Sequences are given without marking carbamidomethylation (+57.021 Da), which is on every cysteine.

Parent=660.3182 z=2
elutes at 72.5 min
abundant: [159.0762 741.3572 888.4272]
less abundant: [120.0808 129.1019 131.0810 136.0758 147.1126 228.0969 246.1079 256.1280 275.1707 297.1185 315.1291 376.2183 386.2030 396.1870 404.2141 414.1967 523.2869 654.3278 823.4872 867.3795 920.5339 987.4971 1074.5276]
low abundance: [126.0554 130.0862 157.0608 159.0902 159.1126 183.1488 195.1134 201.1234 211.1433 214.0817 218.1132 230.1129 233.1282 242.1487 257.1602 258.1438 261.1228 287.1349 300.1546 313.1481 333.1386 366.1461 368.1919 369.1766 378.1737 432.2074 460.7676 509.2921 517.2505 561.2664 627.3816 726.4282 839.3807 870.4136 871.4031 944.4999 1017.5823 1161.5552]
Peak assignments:
mz,ion
147.1126,y1
275.1707,y2
376.2183,y3
523.2869,y4
654.3278,y5
741.3572,y6
888.4272,y7
987.4971,y8
1074.5276,y9
1161.5552,y10
159.0762,b2
246.1079,b3
333.1386,b4
432.2074,b5
129.1019,y1-H2O
130.0862,y1-NH3
257.1602,y2-H2O
258.1438,y2-NH3
870.4136,y7-H2O
871.4031,y7-NH3
228.0969,b3-H2O
315.1291,b4-H2O
414.1967,b5-H2O
561.2664,b6-H2O
131.0810,a2
218.1132,a3
404.2141,a5
230.1129,TQ internal
366.1461,FSM internal
120.0808,F immonium
Assignment: TGSSVFSMFTQK, probability 99%
Calculated mass: 1318.6227 Da
Precursor mass error: -0.7 ppm
Explained intensity: 69%
Cleavages seen: 10 of 11
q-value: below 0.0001
Species: Nasonia vitripennis
Further peaks fit a co-eluting peptide: MFGRDPYPPPPPPPFLR [z=3] - y6 726.4282, b7 867.3795, y8 920.5339, y9 1017.5823

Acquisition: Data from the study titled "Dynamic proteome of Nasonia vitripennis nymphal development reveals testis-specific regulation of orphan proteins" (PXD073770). This sample is of Nasonia vitripennis origin. The proteins had been digested by trypsin. The instrument was Q Exactive HF.